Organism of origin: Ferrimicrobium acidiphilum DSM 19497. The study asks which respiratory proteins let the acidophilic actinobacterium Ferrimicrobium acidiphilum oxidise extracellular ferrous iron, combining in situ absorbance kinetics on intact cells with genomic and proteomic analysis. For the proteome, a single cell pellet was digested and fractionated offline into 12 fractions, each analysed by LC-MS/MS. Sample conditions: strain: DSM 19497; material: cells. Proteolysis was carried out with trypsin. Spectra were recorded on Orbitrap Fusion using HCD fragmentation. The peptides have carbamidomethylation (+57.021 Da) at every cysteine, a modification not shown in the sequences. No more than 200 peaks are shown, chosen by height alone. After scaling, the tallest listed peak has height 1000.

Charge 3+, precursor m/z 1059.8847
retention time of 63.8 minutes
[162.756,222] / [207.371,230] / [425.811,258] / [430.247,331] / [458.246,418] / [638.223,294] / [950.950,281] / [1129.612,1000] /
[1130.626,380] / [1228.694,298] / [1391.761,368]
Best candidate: MLNVPFAIADATALTEAGYVGEDVENILLK
P(correct): 60%
Alternatives: none close
Measured neutral mass: 3176.632 Da
Matched peaks: y(10) (1129.612), y(11) (1228.694), y(12) (1391.761), b(4) (458.246), a(4) (430.247), y(10) M+1 (1130.626)